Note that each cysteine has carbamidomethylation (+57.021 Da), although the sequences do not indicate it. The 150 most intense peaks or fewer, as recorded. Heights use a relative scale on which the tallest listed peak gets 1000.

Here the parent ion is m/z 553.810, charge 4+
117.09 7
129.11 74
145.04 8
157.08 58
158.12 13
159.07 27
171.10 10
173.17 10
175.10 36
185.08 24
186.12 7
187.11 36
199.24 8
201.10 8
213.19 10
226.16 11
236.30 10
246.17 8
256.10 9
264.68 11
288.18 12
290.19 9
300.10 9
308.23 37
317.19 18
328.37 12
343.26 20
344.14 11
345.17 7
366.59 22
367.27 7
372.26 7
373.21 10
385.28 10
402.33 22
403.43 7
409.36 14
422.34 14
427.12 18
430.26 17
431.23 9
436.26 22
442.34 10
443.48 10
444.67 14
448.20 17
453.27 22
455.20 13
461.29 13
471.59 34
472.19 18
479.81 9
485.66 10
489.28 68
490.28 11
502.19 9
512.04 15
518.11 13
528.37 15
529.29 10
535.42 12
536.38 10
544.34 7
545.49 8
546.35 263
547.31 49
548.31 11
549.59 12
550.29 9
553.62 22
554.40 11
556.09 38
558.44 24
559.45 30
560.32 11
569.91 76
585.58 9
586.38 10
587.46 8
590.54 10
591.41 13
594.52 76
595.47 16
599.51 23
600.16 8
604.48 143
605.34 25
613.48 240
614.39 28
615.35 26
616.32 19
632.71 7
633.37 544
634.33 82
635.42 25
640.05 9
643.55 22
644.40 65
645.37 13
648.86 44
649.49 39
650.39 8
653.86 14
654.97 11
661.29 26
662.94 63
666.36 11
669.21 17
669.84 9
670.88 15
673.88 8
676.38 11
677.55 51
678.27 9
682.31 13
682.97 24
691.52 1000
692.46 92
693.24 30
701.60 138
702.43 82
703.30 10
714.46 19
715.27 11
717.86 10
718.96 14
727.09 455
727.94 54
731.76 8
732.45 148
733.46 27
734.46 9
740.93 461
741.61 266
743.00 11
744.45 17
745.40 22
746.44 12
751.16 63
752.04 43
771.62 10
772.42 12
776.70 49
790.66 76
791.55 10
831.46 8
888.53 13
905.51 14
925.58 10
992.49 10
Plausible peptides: {"RSESLNRVPVSVGVVSGSNLR": "99%"}
PTMs: none
Calculated monoisotopic mass: 2211.2084 Da
Share of listed intensity explained: 50%
Cleavages seen: 9 of 20
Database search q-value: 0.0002
Order not shown by the fragments: R1-S11, N19-L20
Assignments:
ion	m/z
a(1)+	129.11
y(1)+	175.10
y(3)+	402.33
y(3)+ isotope	403.43
y(4)+	489.28
y(4)+ isotope	490.28
y(5)+	546.35
y(5)+ isotope	547.31
b(11)-H2O++ or b(18)+++	604.48
b(11)++	613.48
y(6)+	633.37
y(6)+ isotope	634.33
b(12)++	662.94
b(13)++	691.52
y(7)+	732.45
y(7)+ isotope	733.46
b(14)++	740.93
b(15)++	790.66

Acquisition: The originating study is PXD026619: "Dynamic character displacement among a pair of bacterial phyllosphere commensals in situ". Organisms in this study: Rhizobium sp. Leaf68 and Sphingomonas sp. Leaf257. Proteins were proteolysed with trypsin. These are HCD spectra acquired on Orbitrap Fusion. Fragment masses are of low resolution, good to about 0.5 m/z.